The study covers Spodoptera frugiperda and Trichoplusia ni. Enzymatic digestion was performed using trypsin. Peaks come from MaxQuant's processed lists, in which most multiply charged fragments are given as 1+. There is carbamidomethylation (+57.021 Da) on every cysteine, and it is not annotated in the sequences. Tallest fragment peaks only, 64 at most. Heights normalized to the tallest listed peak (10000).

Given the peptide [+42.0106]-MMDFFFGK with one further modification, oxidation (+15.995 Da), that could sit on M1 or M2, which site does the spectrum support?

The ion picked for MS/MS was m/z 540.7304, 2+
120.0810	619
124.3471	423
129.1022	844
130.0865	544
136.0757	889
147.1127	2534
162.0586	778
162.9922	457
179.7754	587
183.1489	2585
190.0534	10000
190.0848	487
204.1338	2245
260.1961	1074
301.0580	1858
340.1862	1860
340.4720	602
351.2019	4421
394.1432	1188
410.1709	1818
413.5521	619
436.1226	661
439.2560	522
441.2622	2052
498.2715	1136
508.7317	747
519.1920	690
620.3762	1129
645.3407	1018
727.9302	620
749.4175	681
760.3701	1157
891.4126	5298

The modified site is M1, giving [+42.0106]-M[+15.9949]MDFFFGK. b(1) at 190.0534 and y(7) at 891.4126: consistent with M1, not with M2.

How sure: 95%
Assigned peaks:
y(1) 147.1127
y(2) 204.1338
y(3) 351.2019
y(4) 498.2715
y(5) 645.3407
y(6) 760.3701
y(7) 891.4126
b(1) 190.0534
b(3) 436.1226
y(1)-H2O 129.1022
y(1)-NH3 130.0865
b(4)-CH4SO 519.1920
a(1) 162.0586
p-CH4SO(2+) 508.7317
internal MDF 394.1432
internal DFF 410.1709
imm. F 120.0810